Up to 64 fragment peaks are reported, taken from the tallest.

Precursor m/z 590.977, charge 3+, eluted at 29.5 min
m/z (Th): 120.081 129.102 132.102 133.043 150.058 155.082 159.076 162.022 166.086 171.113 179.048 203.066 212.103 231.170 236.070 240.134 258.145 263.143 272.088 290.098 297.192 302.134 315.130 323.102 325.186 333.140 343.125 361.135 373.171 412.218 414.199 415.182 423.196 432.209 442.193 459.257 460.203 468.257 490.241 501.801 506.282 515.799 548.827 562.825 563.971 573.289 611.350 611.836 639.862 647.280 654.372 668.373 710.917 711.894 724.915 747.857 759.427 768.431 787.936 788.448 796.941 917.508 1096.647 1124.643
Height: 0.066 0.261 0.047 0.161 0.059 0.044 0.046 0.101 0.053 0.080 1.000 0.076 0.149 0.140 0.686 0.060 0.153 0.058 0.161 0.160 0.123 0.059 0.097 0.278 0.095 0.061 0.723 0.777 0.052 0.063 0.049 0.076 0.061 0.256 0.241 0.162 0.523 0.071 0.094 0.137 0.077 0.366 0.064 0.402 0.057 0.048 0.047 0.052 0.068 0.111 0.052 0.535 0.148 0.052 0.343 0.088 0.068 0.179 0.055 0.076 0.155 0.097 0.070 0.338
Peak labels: immonium C(cam) at 133.043, y1 at 179.048, internal PGG at 212.103, y2 at 236.070, internal GLS-18 at 240.134, internal GLS at 258.145, y3 at 323.102, internal LPGG at 325.186, internal PGGLS at 412.218, b9(2+) at 506.282, b10(2+) at 562.825, b11(2+) at 611.350, b12(2+) at 639.862, y7 at 647.280, b13(2+) at 668.373, b14(2+) at 724.915, b15-18(2+) at 759.427, b15(2+) at 768.431, b16-18(2+) at 787.936, b16(2+) at 796.941, a10 at 1096.647, b10 at 1124.643
Candidate: KVKRSPDEALPGGLSGC(+57.02) - 0.99
Mods: carbamidomethylation on C17; Calculated mass: 1769.9094 Da; Matched intensity: 46%; Bonds covered: 8 of 16; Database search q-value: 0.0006; Protein: Protein PRRC2B (PRRC2B, Q5JSZ5); Taxon: Homo sapiens; Measured neutral mass: 1769.909 Da

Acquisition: Sample: Homo sapiens. Conditions of this sample: strain: HEK 293T; extract: chymotrypsin digest. Digest: chymotrypsin. Instrument: Q Exactive (fragmentation by HCD).